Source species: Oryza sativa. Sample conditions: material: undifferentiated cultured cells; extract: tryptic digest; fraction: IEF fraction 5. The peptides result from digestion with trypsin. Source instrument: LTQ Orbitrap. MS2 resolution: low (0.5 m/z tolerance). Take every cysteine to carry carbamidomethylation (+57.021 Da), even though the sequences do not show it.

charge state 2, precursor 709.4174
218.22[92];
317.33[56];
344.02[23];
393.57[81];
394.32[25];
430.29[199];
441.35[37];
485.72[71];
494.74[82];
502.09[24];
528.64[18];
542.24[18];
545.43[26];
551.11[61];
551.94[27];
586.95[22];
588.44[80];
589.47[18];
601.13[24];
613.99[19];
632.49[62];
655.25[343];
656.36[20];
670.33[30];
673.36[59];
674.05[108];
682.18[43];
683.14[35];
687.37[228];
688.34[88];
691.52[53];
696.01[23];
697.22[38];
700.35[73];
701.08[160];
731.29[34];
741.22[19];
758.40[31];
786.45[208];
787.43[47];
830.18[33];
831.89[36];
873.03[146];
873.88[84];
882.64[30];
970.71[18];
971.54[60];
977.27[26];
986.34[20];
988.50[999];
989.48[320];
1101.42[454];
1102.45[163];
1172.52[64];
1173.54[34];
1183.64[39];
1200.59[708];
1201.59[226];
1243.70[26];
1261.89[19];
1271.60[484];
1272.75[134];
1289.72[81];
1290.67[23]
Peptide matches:
- RAVNFVVSDLVAK	high, 99%
Modifications: none; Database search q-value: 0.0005; Protein's organism: Oryza sativa; Order not fixed by the main ion series: R1-N4
Assigned peaks: y2 at 218.22 | y3 at 317.33 | b7^2+ at 393.57 | y4 at 430.29 | b4 at 441.35 | b9^2+ at 494.74 | y5 at 545.43 | b5 at 588.44 | b5 isotope at 589.47 | y6 at 632.49 | b6-NH3 at 670.33 | b6 at 687.37 | b6 isotope at 688.34 | precursor-H2O^2+ at 700.35 | y7 at 731.29 | a7 at 758.40 | b7 at 786.45 | b7 isotope at 787.43 | b9-NH3 at 971.54 | b9 at 988.50 | b9 isotope at 989.48 | b10 at 1101.42 | b10 isotope at 1102.45 | b11-NH3 at 1183.64 | b11 at 1200.59 | b11 isotope at 1201.59 | b12 at 1271.60 | b12 isotope at 1272.75